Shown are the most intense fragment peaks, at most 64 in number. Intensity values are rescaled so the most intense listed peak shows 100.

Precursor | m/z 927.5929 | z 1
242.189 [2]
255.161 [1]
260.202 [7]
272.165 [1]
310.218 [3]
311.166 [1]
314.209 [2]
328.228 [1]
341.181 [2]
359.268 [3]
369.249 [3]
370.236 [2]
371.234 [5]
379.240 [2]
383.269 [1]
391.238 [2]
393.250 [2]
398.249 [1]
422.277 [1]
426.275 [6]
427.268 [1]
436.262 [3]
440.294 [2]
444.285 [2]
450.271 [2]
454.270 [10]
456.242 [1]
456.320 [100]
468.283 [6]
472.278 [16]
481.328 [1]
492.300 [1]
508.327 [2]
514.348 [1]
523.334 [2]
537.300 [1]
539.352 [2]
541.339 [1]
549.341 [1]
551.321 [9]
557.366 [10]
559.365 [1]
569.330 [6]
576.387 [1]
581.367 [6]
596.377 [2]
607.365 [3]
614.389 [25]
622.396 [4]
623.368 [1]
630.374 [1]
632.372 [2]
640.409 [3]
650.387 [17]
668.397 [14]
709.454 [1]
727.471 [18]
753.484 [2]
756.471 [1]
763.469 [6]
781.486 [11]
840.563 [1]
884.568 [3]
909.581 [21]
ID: SLLGTPVLK
Confidence: 0.99
Monoisotopic mass: 926.5801 Da; Precursor mass error: +6.0 ppm; Explained intensity: 80%; Taxon: Homo sapiens; Precursor neutral mass: 926.586 Da
Interpreted peaks: 456.32 y4 | 614.39 y6 | 909.58 precursor-H2O | 727.47 y7 | 650.39 b7-H2O | 472.28 b5 | 668.40 b7 | 781.49 b8 | 557.37 y5 | 454.27 b5-H2O | 551.32 b6-H2O | 260.20 y2 | 569.33 b6 | 763.47 b8-H2O | 371.23 b4 | 310.22 internal-PVL | 640.41 a7 | 359.27 y3 | 539.35 y5-H2O | 242.19 y2-H2O | 753.48 a8 | 444.29 a5 | 314.21 b3 | 596.38 y6-H2O | 709.45 y7-H2O | 272.17 internal-LGT | 541.34 a6 | 840.56 y8

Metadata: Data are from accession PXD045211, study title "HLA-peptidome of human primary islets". Organism(s): Homo sapiens. Sample details: material: pancreatic islets; clinical group: non-diabetic donor; treatment: none (untreated); extract: HLA class I-bound peptides (W6/32 immunoprecipitation). Digestion protocol: none (no protease). Analysis was carried out on timsTOF SCP.